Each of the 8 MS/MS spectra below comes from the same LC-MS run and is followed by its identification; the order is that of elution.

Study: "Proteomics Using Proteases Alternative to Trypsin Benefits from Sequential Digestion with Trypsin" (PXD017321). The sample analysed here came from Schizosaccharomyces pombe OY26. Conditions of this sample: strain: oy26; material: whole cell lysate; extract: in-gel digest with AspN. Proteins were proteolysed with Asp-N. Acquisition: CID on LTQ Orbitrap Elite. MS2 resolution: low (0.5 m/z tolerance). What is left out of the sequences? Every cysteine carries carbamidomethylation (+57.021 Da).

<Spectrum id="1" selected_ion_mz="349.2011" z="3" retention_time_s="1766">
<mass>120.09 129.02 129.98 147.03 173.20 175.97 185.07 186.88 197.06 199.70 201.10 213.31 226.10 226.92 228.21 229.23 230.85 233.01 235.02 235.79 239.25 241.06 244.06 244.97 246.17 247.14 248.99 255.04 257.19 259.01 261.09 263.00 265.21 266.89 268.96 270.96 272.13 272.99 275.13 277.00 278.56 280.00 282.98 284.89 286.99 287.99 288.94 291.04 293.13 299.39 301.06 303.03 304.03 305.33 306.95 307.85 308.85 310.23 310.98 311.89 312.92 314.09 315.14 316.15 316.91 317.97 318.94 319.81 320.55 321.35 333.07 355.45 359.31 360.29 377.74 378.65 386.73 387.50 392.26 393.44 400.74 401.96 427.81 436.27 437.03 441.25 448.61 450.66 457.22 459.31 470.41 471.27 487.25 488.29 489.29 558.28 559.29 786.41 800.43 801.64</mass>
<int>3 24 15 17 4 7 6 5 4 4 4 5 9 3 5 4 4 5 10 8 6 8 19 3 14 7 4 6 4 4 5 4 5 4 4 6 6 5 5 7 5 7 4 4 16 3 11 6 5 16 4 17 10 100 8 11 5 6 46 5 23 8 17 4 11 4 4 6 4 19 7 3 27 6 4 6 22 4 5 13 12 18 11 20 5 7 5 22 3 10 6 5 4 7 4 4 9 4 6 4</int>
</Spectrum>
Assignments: 147.03 y(1)+ | 246.17 y(2)+ | 359.31 y(3)+ | 488.29 y(4)+ | 559.29 y(5)+ | 401.96 y(7)++ | 310.98 y(8)+++ | 487.25 b(4)+ | 558.28 b(5)+ | 800.43 b(7)+ | 400.74 b(7)++ | 450.66 b(8)++ | 129.02 y(1)-H2O+ | 226.10 b(2)-H2O+ | 244.06 b(2)+ or b(4)++ | 360.29 y(3)+ isotope
Leading candidate: DKKDAEIVK
Probability: 99%

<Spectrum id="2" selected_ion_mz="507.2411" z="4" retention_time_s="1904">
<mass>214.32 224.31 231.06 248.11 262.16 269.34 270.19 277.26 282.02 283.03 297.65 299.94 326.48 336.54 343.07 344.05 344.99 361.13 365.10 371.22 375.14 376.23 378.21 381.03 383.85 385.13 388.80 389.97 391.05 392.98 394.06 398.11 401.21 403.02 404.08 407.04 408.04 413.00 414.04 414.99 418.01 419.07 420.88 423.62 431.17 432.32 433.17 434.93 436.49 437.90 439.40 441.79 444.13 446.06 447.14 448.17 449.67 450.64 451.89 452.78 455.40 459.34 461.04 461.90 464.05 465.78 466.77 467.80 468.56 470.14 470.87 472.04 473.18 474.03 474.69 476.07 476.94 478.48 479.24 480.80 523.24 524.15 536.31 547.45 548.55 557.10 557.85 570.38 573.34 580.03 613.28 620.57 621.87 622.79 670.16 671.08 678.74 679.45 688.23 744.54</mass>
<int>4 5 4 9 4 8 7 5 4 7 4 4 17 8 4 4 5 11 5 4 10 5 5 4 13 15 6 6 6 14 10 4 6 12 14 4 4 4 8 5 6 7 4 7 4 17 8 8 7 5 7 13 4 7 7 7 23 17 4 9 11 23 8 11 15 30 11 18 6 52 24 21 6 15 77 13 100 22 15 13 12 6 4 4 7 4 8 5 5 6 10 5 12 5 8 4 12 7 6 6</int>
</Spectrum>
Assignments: 523.24 b(4)+ | 383.85 b(6)++
Leading candidate: DRNHENESEEDRARRI
Probability: 95%

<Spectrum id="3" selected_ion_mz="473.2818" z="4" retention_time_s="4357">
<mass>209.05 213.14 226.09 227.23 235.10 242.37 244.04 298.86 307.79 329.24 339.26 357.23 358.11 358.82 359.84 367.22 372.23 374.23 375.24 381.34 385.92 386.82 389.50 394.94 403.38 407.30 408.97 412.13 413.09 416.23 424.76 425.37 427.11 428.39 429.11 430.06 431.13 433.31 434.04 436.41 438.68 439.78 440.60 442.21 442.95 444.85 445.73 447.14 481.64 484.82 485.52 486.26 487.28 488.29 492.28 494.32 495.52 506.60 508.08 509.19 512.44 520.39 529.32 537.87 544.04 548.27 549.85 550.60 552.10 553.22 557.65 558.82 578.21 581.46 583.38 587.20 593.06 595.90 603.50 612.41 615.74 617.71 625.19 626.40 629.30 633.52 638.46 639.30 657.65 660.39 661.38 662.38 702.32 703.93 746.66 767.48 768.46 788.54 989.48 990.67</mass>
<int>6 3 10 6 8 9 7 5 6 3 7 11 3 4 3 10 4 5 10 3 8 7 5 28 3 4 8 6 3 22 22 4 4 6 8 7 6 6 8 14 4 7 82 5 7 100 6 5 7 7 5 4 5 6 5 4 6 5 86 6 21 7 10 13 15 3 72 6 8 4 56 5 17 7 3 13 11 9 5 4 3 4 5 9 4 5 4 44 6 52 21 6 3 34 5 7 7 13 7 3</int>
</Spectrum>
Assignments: 488.29 y(4)+ | 603.50 y(5)+ | 660.39 y(6)+ | 788.54 y(7)+ | 394.94 y(7)++ | 508.08 y(9)++ | 557.65 y(10)++ | 639.30 y(11)++ | 549.85 y(14)+++ | 357.23 b(3)+ | 989.48 b(8)+ | 552.10 b(9)++ | 587.20 b(15)+++ | 226.09 b(2)-H2O+ | 329.24 a(3)+ | 358.11 b(3)+ isotope | 661.38 y(6)+ isotope | 990.67 b(8)+ isotope
Leading candidate: DKIKEYVLLKGDRSLL
Probability: 99%

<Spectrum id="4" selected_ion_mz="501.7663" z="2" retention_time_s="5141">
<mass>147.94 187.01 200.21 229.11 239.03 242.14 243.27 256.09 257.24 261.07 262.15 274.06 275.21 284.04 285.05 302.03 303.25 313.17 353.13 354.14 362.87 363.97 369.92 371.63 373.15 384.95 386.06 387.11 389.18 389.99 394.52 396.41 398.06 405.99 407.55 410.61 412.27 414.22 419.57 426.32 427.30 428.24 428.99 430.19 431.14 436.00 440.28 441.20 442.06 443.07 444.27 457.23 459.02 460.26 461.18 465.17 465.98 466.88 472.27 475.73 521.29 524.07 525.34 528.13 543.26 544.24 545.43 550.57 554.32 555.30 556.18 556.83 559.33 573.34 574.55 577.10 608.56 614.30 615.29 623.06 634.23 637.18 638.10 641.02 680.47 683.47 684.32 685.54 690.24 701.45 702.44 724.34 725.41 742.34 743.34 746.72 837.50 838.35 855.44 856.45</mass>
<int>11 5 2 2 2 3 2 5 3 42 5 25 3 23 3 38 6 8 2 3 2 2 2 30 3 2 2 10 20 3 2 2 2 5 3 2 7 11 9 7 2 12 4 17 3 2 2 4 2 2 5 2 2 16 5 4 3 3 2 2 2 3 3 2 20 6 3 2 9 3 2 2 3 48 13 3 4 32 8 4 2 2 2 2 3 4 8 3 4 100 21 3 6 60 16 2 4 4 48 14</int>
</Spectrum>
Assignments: 147.94 y(1)+ | 261.07 y(2)+ | 389.18 y(3)+ | 460.26 y(4)+ | 573.34 y(5)+ | 701.45 y(6)+ | 302.03 b(2)+ | 430.19 b(3)+ | 543.26 b(4)+ | 614.30 b(5)+ | 742.34 b(6)+ | 371.63 b(6)++ | 855.44 b(7)+ | 428.24 b(7)++ | 683.47 y(6)-H2O+ | 684.32 y(6)-NH3+ | 284.04 b(2)-H2O+ | 525.34 b(4)-H2O+ | 724.34 b(6)-H2O+ | 725.41 b(6)-NH3+ | 837.50 b(7)-H2O+ | 274.06 a(2)+ | 389.99 y(3)+ isotope | 431.14 b(3)+ isotope | 461.18 y(4)+ isotope | 544.24 b(4)+ isotope | 615.29 b(5)+ isotope | 702.44 y(6)+ isotope | 743.34 b(6)+ isotope | 856.45 b(7)+ isotope
Leading candidate: DWKIAQLE
Probability: 99%

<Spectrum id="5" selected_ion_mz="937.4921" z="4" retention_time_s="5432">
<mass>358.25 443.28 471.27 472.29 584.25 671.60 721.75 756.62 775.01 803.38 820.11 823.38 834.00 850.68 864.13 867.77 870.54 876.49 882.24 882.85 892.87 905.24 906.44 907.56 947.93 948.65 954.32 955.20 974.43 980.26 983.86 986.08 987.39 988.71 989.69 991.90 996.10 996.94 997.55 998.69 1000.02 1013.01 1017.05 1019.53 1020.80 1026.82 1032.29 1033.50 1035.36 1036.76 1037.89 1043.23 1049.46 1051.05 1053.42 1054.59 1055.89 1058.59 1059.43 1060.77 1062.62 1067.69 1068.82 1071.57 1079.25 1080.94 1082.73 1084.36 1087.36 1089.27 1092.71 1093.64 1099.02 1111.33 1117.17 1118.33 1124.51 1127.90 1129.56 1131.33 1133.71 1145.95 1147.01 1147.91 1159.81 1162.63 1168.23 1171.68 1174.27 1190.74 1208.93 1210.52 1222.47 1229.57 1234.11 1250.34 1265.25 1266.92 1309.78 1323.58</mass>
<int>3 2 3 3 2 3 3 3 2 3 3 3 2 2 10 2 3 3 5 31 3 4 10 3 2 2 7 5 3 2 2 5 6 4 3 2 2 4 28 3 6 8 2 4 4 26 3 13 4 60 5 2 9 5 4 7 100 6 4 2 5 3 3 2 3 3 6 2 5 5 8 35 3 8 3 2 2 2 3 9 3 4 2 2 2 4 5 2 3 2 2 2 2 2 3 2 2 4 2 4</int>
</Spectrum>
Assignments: 1111.33 y(23)++ | 882.85 y(27)+++ | 906.44 y(28)+++ | 997.55 y(31)+++ | 358.25 b(3)+ | 471.27 b(4)+ | 584.25 b(5)+ | 974.43 b(9)+ | 1131.33 b(35)+++ | 1049.46 y(33)-H2O+++
Leading candidate: DIEIISSESGAPEVVLHGEAAKAATTAGVKSVSVSISH
Probability: 90%

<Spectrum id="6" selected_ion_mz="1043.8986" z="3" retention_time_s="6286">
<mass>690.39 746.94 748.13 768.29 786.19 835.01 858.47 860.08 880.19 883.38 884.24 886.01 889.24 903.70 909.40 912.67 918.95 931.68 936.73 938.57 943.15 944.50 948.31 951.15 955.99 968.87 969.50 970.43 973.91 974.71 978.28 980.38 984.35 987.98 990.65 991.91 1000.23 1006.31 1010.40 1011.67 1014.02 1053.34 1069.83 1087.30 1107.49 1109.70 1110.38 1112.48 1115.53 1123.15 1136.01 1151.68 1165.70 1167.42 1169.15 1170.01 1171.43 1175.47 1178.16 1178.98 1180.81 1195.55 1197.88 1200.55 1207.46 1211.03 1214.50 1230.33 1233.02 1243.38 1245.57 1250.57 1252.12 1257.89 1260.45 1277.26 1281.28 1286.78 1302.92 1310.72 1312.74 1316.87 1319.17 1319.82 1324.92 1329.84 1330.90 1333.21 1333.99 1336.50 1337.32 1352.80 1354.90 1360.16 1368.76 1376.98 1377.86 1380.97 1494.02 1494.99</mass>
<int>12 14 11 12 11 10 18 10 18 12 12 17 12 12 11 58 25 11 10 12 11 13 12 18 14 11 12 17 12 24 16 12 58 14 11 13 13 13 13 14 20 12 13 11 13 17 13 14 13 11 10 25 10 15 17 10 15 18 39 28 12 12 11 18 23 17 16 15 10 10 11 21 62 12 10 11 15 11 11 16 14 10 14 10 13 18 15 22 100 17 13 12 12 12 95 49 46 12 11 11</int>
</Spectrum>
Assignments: 912.67 y(7)+ | 1336.50 y(24)++ | 1195.55 b(11)+ | 746.94 b(14)++ | 1053.34 b(20)++ | 1109.70 b(21)++ | 1178.16 b(22)++ | 1252.12 b(23)++ | 1333.21 b(24)++ | 1376.98 b(25)++
Leading candidate: DTLETASLAHRLALKLNTGVLHFYSPVY
Probability: 90%

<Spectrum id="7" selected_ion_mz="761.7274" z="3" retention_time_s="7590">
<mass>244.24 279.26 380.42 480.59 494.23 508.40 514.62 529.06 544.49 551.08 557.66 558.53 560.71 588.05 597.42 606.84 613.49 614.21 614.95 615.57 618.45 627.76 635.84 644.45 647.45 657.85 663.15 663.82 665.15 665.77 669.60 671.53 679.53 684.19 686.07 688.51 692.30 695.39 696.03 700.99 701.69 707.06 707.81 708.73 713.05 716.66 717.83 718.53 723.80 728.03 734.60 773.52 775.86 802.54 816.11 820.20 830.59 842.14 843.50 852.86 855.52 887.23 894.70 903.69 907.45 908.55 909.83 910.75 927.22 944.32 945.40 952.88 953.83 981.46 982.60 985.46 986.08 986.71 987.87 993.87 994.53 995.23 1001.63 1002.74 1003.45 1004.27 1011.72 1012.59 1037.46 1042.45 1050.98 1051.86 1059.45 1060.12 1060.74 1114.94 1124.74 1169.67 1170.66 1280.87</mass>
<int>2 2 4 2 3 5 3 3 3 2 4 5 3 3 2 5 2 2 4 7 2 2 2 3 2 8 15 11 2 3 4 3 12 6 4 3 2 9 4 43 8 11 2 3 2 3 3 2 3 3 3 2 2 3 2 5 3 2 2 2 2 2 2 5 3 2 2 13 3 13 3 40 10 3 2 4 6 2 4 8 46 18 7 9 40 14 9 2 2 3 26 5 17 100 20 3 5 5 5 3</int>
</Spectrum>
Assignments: 279.26 y(2)+ | 663.15 b(6)+ | 944.32 b(9)+ | 1001.63 b(10)+ | 679.53 b(13)++ | 952.88 b(18)++ | 1003.45 b(19)++ | 1059.45 b(20)++ | 1050.98 b(20)-NH3++ or b(20)-H2O++ | 945.40 b(9)+ isotope
Leading candidate: DVPHLTAPIGINEGENFVTIF
Probability: 99%

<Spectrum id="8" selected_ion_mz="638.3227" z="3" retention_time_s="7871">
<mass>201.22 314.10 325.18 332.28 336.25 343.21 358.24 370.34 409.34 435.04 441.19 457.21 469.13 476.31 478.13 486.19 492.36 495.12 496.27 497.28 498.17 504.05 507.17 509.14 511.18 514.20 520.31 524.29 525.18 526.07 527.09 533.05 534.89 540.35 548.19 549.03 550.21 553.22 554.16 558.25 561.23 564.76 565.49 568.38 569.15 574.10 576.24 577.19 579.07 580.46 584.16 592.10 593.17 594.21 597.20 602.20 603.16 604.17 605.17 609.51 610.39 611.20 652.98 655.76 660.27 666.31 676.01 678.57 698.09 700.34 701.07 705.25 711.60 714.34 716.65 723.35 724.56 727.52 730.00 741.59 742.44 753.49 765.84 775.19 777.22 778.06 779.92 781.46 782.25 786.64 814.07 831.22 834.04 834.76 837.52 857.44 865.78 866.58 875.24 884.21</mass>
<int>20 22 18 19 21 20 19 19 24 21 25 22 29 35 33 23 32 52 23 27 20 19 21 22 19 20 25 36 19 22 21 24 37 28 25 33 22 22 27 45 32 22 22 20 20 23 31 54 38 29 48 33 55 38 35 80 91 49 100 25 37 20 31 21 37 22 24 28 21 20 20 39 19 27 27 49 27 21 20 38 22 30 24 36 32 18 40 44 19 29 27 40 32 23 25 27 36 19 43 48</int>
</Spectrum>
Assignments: 478.13 y(4)+ | 565.49 y(5)+ | 723.35 y(7)+ | 457.21 b(4)+ | 558.25 b(5)+ | 857.44 b(8)+ | 775.19 b(15)++ | 884.21 b(17)++
Leading candidate: DLIDTTTPYGLTGSIFAQ
Probability: 90%